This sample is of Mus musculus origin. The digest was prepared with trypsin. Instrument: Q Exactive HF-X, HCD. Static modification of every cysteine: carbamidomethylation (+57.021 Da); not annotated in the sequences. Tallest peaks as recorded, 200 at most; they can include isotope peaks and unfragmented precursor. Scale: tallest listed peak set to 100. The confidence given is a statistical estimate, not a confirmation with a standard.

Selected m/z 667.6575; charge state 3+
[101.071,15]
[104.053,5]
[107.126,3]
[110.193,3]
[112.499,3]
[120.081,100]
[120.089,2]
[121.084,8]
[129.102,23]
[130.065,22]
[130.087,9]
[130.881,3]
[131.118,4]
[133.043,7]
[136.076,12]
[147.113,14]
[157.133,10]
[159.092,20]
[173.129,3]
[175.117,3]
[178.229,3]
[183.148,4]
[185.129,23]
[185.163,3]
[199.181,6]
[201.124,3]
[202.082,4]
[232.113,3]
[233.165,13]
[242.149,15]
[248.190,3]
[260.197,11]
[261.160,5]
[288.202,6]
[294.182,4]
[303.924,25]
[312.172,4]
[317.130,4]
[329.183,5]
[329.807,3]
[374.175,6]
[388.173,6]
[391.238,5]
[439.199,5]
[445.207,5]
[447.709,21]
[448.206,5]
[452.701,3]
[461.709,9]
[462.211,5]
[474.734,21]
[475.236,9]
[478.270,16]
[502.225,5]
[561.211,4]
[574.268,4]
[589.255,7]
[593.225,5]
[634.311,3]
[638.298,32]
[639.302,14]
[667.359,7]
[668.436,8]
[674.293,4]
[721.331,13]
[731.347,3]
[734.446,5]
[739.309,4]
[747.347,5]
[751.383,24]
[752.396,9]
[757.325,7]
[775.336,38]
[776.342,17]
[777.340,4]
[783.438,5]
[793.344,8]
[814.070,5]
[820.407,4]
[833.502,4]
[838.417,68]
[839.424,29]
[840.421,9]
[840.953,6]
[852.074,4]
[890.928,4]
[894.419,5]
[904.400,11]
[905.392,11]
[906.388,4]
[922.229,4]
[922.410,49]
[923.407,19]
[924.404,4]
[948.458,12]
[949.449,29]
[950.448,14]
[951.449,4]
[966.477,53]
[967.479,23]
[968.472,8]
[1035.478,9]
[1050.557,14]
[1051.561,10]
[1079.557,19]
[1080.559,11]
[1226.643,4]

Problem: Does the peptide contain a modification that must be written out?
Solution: No.

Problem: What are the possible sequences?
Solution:
1. NSKDGSWFIQSLCSMLK [0.99]

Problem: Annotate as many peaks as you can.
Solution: imm. Q at 101.071, imm. M at 104.053, imm. F at 120.081, imm. F iso1 at 121.084, y1-H2O at 129.102, y1-NH3 at 130.087, imm. C(cam) at 133.043, y1 at 147.113, imm. W at 159.092, int. SL-CO at 173.129, int. SL at 201.124, b2 at 202.082, int. FI-CO at 233.165, int. IQ at 242.149, y2 at 260.197, int. FI at 261.160, b3-H2O at 312.172, int. IQS at 329.183, b7^2 at 388.173, y3 at 391.238, b4 at 445.207, b8-H2O^2 at 452.701, b8^2 at 461.709, b8^2 iso1 at 462.211, y8-H2O^2 at 474.734, y8-H2O^2 iso1 at 475.236, y4 at 478.270, b5 at 502.225, b6 at 589.255, y5 at 638.298, y5 iso1 at 639.302, a7 at 747.347, y6 at 751.383, b7-H2O at 757.325, b7 at 775.336, b7 iso1 at 776.342, b7 iso2 at 777.340, y7-H2O at 820.407, y7 at 838.417, y7 iso1 at 839.424, y7 iso2 at 840.421, b8-H2O at 904.400, b8-NH3 at 905.392, b8-NH3 iso1 at 906.388, b8 at 922.410, b8 iso1 at 923.407, b8 iso2 at 924.404, y8-H2O at 948.458, y8-NH3 at 949.449, y8-NH3 iso1 at 950.448, y8-NH3 iso2 at 951.449, y8 at 966.477, y8 iso1 at 967.479, b9 at 1035.478, y9 at 1079.557, y9 iso1 at 1080.559, y10 at 1226.643

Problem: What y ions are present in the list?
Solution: y1, y2, y3, y4, y5, y6, y7, y8, y9 and y10.

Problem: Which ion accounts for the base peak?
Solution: The peak at m/z 120.081 is imm. F: the immonium ion of phenylalanine.